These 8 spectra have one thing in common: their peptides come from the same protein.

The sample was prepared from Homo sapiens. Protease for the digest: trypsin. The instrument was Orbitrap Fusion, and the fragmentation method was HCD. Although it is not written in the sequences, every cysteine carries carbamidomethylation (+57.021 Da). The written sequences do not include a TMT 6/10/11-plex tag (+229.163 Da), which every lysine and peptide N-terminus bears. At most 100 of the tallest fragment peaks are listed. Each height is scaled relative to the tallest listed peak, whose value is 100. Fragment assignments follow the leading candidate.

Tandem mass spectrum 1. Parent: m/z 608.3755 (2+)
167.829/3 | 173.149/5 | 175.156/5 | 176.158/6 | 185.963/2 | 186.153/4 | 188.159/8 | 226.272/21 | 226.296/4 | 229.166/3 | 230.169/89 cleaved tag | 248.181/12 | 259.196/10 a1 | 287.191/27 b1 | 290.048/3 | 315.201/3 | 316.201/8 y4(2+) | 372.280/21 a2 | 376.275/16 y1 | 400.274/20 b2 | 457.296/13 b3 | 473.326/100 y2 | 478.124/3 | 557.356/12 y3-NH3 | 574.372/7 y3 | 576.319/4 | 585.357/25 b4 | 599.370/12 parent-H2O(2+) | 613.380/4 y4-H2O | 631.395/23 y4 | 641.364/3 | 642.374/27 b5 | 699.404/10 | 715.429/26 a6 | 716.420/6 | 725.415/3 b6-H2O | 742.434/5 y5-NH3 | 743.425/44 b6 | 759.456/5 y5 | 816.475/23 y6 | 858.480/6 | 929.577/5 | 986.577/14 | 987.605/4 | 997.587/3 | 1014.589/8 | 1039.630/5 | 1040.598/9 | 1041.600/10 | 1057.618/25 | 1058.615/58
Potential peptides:
#1 GLGQGTPK [0.99]

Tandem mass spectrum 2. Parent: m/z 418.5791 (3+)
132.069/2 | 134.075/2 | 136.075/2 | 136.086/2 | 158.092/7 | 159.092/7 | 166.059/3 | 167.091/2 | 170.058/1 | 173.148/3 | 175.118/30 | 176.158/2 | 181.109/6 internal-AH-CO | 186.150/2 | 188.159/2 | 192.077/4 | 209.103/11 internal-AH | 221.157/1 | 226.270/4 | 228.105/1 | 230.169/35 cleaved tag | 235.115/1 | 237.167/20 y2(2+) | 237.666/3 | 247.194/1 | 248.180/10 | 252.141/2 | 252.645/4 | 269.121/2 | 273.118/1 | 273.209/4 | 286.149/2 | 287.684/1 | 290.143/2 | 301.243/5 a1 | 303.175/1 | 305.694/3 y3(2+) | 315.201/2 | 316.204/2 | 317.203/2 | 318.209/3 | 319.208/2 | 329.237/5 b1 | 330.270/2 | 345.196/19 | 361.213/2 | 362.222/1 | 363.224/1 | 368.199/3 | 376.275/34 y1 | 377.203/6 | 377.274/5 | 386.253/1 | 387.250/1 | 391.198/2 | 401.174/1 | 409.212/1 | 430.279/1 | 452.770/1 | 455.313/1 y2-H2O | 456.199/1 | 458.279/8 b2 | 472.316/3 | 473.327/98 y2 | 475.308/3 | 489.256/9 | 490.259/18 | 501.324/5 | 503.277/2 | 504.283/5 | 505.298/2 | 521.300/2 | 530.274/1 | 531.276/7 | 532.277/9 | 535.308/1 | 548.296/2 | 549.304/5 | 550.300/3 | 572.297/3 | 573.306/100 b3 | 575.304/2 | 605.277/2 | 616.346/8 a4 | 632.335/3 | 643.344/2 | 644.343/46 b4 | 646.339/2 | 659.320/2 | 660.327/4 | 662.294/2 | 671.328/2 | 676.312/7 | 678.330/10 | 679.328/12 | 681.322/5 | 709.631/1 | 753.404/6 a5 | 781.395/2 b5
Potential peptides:
#1 VEDAHPK [0.99]

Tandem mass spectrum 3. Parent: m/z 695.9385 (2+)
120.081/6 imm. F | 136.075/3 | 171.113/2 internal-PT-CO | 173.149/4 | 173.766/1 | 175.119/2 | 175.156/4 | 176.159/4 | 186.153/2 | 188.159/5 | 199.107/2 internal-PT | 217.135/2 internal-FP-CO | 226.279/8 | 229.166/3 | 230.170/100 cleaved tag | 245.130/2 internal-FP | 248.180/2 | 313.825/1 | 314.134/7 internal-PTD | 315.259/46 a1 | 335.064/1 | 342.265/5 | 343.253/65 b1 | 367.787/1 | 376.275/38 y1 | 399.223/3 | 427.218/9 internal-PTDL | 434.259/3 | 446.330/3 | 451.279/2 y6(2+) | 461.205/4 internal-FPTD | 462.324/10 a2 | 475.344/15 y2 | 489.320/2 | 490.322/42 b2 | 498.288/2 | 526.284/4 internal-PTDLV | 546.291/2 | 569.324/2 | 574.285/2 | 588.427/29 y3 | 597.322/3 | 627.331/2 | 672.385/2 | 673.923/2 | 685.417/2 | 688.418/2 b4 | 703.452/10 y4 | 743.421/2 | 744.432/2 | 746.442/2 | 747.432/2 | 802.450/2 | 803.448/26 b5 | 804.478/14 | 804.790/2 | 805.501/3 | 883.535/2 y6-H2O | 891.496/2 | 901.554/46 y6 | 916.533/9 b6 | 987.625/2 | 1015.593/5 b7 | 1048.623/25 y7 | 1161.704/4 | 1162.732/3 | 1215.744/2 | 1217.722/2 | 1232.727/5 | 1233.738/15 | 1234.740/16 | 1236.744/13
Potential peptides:
#1 IFPTDLVK [0.99]

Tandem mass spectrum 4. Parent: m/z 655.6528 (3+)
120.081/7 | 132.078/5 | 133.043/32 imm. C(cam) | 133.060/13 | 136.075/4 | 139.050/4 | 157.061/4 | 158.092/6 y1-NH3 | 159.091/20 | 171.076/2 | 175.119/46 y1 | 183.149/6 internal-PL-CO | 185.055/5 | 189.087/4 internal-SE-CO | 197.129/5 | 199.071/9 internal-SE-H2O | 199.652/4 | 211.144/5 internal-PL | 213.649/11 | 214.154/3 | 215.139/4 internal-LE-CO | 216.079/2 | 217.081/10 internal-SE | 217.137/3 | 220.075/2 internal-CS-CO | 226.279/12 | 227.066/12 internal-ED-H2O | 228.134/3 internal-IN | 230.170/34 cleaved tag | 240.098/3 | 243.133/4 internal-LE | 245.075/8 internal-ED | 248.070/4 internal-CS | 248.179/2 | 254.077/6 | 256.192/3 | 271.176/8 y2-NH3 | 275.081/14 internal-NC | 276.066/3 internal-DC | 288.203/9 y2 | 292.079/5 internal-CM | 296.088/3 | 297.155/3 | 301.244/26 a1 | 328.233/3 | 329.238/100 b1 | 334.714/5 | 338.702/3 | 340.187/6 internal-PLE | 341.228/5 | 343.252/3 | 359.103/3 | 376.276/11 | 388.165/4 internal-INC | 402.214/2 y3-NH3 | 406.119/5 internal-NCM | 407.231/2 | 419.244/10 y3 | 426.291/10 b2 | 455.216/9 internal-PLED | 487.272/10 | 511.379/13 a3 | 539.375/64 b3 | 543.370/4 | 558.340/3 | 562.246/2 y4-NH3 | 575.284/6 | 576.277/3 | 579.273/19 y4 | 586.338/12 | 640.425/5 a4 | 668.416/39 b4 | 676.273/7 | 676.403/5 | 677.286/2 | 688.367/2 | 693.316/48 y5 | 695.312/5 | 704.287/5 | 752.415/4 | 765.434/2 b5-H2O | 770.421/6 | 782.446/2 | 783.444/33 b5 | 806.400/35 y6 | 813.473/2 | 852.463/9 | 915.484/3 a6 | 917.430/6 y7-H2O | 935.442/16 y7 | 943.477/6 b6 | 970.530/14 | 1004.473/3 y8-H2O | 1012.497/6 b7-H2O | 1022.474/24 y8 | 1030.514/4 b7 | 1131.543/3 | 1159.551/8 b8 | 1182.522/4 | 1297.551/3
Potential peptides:
#1 VPLEDCSEINCMIR [0.99]

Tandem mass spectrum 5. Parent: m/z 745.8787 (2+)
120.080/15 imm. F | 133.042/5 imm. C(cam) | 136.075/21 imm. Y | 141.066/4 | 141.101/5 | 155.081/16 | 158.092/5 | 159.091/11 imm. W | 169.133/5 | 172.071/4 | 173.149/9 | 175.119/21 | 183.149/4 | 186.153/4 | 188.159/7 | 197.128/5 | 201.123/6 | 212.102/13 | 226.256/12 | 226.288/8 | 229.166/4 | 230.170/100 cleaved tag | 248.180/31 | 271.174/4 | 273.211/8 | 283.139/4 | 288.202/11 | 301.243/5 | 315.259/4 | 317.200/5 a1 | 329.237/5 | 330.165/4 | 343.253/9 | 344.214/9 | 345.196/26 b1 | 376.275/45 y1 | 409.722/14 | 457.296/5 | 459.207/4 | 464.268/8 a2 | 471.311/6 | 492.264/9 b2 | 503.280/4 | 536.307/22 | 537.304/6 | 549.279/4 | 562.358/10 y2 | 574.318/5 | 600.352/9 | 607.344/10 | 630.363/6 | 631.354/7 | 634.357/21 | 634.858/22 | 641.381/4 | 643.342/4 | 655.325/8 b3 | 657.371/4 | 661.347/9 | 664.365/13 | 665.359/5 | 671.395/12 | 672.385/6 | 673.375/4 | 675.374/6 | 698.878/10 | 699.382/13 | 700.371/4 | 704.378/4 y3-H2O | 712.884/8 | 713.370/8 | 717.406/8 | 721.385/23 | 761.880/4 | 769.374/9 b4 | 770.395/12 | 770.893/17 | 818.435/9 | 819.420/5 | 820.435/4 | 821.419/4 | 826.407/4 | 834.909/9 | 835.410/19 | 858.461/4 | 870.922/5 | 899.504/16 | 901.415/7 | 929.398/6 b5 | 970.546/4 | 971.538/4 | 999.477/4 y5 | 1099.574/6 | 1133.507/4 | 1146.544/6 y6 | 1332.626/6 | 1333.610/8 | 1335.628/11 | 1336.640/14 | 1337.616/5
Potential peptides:
#1 DFYNCWK [0.99]

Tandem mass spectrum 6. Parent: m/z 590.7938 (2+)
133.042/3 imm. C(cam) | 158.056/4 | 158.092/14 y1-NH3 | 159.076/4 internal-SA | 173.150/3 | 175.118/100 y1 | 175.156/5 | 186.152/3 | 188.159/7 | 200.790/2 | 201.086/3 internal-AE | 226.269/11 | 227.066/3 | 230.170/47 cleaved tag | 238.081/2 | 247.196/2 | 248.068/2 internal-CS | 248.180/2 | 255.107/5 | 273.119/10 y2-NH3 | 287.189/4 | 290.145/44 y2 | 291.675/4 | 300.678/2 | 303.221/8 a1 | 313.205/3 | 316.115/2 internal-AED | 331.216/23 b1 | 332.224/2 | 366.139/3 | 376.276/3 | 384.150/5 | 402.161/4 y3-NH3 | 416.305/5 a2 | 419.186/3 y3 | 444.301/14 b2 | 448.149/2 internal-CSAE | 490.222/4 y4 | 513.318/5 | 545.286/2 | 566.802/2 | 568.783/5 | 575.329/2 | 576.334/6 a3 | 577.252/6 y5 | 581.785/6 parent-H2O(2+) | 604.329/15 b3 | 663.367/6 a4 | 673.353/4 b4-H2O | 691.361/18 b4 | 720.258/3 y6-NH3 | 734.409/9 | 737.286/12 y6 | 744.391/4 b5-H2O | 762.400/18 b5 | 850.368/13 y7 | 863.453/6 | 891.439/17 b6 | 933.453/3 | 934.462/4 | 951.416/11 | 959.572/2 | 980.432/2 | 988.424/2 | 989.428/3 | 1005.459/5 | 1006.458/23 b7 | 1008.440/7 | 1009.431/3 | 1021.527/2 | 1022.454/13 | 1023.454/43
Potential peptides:
#1 TLCSAEDR [0.99]

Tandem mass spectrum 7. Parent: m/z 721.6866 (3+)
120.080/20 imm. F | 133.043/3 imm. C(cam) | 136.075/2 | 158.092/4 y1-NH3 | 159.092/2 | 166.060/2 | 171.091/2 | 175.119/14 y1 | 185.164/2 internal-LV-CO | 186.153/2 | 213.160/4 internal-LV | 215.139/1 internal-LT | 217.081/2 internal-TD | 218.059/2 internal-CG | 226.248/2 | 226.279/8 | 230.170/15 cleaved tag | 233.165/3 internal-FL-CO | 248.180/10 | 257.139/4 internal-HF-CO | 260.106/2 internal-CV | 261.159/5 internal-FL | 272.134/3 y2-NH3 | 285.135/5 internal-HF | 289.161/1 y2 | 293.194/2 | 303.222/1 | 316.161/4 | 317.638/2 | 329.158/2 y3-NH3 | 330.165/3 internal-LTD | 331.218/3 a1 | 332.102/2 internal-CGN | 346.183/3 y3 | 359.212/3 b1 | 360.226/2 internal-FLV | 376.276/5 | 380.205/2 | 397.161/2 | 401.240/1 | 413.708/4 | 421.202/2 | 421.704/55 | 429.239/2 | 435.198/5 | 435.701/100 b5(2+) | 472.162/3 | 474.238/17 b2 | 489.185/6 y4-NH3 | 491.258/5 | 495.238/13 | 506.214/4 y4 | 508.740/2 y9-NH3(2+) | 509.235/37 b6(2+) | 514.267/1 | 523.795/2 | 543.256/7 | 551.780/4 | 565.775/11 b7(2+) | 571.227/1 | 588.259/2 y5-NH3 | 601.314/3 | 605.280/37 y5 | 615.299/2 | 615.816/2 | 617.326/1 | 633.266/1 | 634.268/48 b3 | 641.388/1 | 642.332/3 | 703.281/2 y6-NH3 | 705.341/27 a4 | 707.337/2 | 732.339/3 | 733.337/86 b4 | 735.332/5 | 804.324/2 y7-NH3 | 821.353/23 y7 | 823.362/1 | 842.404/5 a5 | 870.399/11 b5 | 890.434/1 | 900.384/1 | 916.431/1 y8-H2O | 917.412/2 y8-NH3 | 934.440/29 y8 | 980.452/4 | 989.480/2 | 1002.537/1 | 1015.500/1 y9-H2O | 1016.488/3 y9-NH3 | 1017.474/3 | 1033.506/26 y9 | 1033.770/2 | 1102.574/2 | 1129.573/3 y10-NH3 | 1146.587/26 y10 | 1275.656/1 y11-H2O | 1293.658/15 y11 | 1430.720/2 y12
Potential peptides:
#1 EDCVHFLVLTDVCGNR [0.99]

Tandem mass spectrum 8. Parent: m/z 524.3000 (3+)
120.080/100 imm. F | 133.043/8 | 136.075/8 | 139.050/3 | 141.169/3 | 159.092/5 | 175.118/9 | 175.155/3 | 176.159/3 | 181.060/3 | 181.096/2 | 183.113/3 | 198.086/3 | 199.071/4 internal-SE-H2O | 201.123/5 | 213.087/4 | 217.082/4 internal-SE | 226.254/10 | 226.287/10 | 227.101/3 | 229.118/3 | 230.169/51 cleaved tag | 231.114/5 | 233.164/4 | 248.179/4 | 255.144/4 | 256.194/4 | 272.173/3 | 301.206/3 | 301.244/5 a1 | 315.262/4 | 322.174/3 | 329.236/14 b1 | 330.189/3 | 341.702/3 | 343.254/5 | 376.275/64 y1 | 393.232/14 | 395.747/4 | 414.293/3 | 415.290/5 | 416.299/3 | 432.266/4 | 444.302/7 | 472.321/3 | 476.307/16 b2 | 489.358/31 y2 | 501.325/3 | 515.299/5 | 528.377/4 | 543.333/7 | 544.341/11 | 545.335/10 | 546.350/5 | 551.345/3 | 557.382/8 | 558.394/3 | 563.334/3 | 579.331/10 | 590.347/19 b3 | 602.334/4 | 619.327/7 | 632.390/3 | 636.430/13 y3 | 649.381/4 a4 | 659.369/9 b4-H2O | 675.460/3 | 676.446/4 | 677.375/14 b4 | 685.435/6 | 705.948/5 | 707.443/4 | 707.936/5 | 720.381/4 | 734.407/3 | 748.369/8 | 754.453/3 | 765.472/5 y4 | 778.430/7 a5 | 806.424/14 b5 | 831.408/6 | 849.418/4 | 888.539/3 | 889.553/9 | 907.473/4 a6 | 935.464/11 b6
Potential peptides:
#1 VFNSEEFLK [0.99]

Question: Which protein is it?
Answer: DENN domain-containing protein 3 (DENND3, A2RUS2).

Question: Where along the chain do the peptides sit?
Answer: EDCVHFLVLTDVCGNR (59-74), VFNSEEFLK (383-391), IFPTDLVK (590-597), DFYNCWK (691-697), VEDAHPK (910-916), VPLEDCSEINCMIR (1115-1128), GLGQGTPK (1139-1146), TLCSAEDR (1172-1179).

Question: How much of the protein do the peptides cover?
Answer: The sequence coverage is 77 of 1198 residues, equal to 6%.